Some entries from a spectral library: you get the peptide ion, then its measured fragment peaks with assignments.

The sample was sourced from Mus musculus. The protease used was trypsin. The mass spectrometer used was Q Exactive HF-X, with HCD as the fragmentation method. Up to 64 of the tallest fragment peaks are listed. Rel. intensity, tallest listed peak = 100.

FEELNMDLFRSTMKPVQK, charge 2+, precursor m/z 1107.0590
169.134, 5 internal PV-28
197.128, 5 internal PV
217.189, 5
239.152, 4
240.134, 5
249.123, 7 a2
257.161, 13 y2-18
258.144, 18 y2-17
275.171, 19 y2
277.118, 15 b2
325.187, 16 internal PVQ
343.197, 5
406.160, 21 b3
453.285, 6 y4-18
454.272, 4 y4-17
471.293, 100 y4
519.246, 4 b4
549.304, 6
599.388, 14 y5
633.290, 4 b5
667.890, 4 y11^2
764.330, 3 b6
847.938, 4 y14^2
864.476, 4
879.341, 6 b7
904.484, 6 y15^2
904.981, 8 y15^2 isotope
918.508, 3 y8
920.446, 9 b15^2
960.494, 3 y16-17^2
969.000, 9 y16^2
970.484, 5
979.493, 4
1025.503, 3 b17-17^2
1034.016, 11 b17^2
1043.016, 17
1074.618, 10 y9
1075.112, 23
1086.022, 4
1089.553, 4
1090.037, 5
1098.062, 18 p-18^2
1098.553, 37 p-17^2
1175.612, 4
1221.682, 5 y10
1224.596, 4
1295.616, 5 b10
1334.760, 13 y11
1434.728, 5
1449.782, 7 y12
1483.700, 5 b12
1548.764, 5
1549.761, 6
1580.838, 4 y13
1586.738, 4 a13
1614.732, 15 b13
1616.720, 5
1631.758, 13
1694.870, 7 y14
1725.804, 3 b14-17
1742.829, 73 b14
1910.945, 4 a16
1911.958, 5 a16 isotope
1938.953, 7 b16
Probability correct: 99%

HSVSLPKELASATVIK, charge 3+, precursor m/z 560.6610
120.081, 47
129.102, 100 y1-18
130.087, 20 y1-17
136.076, 31
147.113, 47 y1
159.092, 12
173.129, 12
175.119, 21
183.150, 11
185.165, 32
201.124, 10
213.160, 15
215.139, 13
216.122, 28
217.135, 12
225.099, 24 b2
226.155, 40
244.166, 13
260.197, 23 y2
296.152, 9
302.829, 9
324.141, 21
348.666, 12
355.199, 8 internal PKE
373.188, 8
402.124, 7
411.200, 11 b4
430.734, 17 b8-18^2
439.741, 11 b8^2
478.268, 9
496.289, 23 a5
506.275, 37 b5-18
524.283, 39 b5
543.302, 9
544.308, 13
554.990, 9 p-17^3
557.287, 7
568.264, 17
578.849, 11 y11^2
585.290, 9
606.284, 13
618.383, 20 y6
638.354, 11
643.357, 9
652.349, 18 b13-18^2
658.352, 36
659.338, 16
661.347, 10
670.321, 9
689.424, 33 y7
690.416, 12
696.324, 32
697.336, 14
705.353, 14
734.855, 21
735.355, 26
735.864, 31
773.380, 36
795.397, 20
802.503, 28 y8
842.411, 13
886.461, 16
931.550, 23 y9
932.536, 9
Probability correct: 99%